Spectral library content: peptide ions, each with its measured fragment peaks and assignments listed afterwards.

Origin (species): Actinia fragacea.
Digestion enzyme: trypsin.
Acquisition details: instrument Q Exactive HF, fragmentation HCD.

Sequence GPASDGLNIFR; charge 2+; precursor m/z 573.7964
127.086 42 a2
136.075 8
141.102 8 internal PA-CO
155.081 60 b2
169.096 7 internal PA
175.118 15 y1
183.112 4
189.086 6
198.123 5 a3
201.122 100
217.081 14
226.118 18 b3
229.117 31
245.075 6
246.155 4
284.159 4
285.156 4 a4
312.154 4
313.150 5 b4
322.185 7 y2
330.164 7
343.171 4
346.123 10
360.197 16
428.176 4 b5
459.265 36
536.280 3 y10-H2O++
545.283 5 y10++
549.312 11 y4
564.789 4 p-H2O++
662.396 5 y5
683.380 6
701.391 34
719.416 46 y6
816.417 43
834.441 27 y7
917.463 51
921.473 56 y8
974.499 4 y9-H2O
992.511 43 y9
P(correct): 0.99